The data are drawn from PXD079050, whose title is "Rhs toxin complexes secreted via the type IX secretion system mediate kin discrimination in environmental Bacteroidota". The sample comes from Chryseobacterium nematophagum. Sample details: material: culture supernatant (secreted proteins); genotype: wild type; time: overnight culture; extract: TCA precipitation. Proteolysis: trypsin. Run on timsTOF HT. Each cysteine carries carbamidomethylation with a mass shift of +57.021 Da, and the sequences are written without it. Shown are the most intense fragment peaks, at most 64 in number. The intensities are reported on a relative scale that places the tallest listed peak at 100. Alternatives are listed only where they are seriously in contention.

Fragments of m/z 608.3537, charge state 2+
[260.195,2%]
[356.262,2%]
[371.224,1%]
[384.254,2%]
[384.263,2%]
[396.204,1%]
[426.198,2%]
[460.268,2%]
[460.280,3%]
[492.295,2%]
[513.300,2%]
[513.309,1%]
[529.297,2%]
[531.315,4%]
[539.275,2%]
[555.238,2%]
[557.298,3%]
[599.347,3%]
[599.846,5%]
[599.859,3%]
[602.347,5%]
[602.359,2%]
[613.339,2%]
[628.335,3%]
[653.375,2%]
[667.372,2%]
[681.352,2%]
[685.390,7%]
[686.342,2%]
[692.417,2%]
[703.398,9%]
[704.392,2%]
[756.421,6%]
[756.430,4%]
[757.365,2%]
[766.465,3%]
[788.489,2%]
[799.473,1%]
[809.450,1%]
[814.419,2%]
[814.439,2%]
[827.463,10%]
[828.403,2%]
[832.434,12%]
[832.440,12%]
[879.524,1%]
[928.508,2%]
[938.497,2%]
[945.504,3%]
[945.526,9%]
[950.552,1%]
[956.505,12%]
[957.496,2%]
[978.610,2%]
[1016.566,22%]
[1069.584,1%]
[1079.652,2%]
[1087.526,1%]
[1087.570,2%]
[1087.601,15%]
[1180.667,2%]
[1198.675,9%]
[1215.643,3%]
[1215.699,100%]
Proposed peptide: KAAIETAAAELK (very high, 99%)
Explained intensity: 72%
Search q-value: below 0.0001
Protein match: Chaperone protein DnaK (dnaK, A0A3M7LBM4)
Protein positions: 556-567
Measured neutral mass: 1214.693 Da
Residues the ladder does not order: none
Marked peaks: 1215.699 parent | 1016.566 y10 | 1087.601 y11 | 832.440 y8 | 956.505 b10 | 827.463 b9 | 703.398 y7 | 945.526 y9 | 685.390 b7 | 756.421 b8 | 602.347 y6 | 599.846 parent-NH3++ | 531.315 y5 | 460.280 y4 | 599.347 parent-H2O++ | 384.263 b4 | 814.439 y8-H2O | 513.300 b5 | 667.372 b7-H2O | 938.497 b10-H2O | 928.508 y9-NH3 | 260.195 y2 | 371.224 y3-H2O | 809.450 b9-H2O | 1069.584 b11 | 799.473 a9